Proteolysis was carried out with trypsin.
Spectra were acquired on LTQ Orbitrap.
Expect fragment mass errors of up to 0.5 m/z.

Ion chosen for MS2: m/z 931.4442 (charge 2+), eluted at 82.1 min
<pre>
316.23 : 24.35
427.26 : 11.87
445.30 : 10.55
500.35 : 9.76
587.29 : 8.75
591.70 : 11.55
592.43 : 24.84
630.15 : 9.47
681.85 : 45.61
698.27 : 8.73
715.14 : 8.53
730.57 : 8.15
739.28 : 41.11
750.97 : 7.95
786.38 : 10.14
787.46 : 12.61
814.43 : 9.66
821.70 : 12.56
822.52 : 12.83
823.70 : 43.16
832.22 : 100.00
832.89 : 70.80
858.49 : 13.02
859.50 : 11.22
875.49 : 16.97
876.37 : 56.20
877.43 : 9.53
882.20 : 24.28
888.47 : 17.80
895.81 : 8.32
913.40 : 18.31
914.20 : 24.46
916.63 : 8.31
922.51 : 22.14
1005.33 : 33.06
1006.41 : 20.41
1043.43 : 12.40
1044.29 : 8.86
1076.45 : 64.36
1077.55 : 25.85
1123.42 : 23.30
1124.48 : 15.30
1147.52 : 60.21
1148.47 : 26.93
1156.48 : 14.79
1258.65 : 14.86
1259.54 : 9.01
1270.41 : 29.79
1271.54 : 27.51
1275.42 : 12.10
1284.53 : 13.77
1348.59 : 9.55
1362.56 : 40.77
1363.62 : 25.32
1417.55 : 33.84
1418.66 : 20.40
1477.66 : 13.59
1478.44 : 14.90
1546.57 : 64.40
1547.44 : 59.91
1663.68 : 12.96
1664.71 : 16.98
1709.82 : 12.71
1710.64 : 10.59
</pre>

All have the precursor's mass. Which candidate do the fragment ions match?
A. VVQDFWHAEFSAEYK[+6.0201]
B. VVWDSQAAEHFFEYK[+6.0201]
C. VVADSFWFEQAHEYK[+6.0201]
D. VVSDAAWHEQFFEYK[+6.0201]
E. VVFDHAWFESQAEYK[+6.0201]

VVWDSQAAEHFFEYK[+6.0201], option B. The b and y ions that match come to 10 for A, 24 for B, 10 for C, 12 for D and 8 for E.

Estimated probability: 0.99
Ion assignments: 316.23 is y2 | 445.30 is y3 | 739.28 is y5 | 876.37 is y6 | 1005.33 is y7 | 1076.45 is y8 | 1147.52 is y9 | 1275.42 is y10 | 1362.56 is y11 | 681.85 is y11^2 | 1477.66 is y12 | 1663.68 is y13 | 832.22 is y13^2 | 587.29 is b5 | 715.14 is b6 | 786.38 is b7 | 1123.42 is b10 | 1270.41 is b11 | 1417.55 is b12 | 1546.57 is b13 | 1709.82 is b14 | 698.27 is b6-NH3 | 922.51 is precursor-H2O^2 | 877.43 is y6 13C | 1006.41 is y7 13C | 1077.55 is y8 13C | 1124.48 is b10 13C | 1148.47 is y9 13C | 1271.54 is b11 13C | 1363.62 is y11 13C | 1418.66 is b12 13C | 1547.44 is b13 13C | 1710.64 is b14 13C